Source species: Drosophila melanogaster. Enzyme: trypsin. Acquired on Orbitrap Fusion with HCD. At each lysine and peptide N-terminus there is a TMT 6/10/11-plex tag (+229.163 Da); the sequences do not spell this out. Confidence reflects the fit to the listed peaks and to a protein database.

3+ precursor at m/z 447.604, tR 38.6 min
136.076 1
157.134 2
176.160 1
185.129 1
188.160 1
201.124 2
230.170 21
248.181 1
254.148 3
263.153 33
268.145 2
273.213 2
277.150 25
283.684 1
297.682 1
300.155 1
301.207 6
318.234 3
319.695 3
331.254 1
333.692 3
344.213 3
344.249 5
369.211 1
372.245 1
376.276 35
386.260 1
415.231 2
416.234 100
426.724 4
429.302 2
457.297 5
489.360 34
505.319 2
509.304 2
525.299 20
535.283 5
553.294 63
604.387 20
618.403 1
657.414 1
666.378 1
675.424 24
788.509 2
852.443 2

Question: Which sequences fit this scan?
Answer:
#1 ADHLADIK (confidence 99%)

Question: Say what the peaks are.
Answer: 157.134 (int(LA-CO)) | 185.129 (int(LA)) | 230.170 (intact tag) | 268.145 (b3-H2O^2) | 273.213 (a1) | 277.150 (b3^2) | 300.155 (int(LAD)) | 301.207 (b1) | 333.692 (b4^2) | 369.211 (b5^2) | 376.276 (y1) | 416.234 (b2) | 426.724 (b6^2) | 489.360 (y2) | 525.299 (a3) | 535.283 (b3-H2O) | 553.294 (b3) | 604.387 (y3) | 657.414 (y4-H2O) | 666.378 (b4) | 675.424 (y4) | 788.509 (y5) | 852.443 (b6)

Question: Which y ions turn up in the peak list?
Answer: y1, y2, y3, y4 and y5.

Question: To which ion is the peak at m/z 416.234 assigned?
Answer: m/z 416.234 is identified as b2, representing the first 2 residues (AD), charge 1+.